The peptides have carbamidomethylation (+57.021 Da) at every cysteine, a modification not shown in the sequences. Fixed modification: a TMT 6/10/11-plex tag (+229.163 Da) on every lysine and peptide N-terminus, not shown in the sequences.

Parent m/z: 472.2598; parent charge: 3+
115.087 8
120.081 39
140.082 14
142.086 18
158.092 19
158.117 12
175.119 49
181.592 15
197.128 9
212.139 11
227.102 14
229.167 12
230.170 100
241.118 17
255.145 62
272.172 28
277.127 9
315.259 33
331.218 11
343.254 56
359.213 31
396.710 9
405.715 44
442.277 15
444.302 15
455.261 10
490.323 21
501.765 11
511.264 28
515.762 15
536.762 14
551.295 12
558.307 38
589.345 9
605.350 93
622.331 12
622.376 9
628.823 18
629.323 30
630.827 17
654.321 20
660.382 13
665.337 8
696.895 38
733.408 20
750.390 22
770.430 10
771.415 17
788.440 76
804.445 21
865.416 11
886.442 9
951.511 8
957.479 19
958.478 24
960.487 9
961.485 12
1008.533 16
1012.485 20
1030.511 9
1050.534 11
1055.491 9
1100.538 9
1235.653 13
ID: LFDQAFGLPR + a sodium ion in place of a proton (+21.982 Da) (site open) (0.90)
Measured neutral mass: 1413.758 Da
Annotated peaks:
mz,ion
120.081,imm(F)
158.092,y1-NH3
175.119,y1
230.170,intact tag
255.145,y2-NH3
272.172,y2
315.259,a1
343.254,b1
442.277,y4
490.323,b2
536.762,y9²⁺
589.345,y5
660.382,y6
771.415,y7-NH3
788.440,y7
1030.511,b7
1055.491,y9-NH3

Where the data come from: Sample source (organism): Sus scrofa domesticus. Conditions of this sample: material: lung tissue; tmt mix: control and hydrogen sulfide inhalation lung samples; fraction: fraction 4. Cleavage enzyme: trypsin. Instrument used: Orbitrap Fusion Lumos. Fragmentation used: HCD.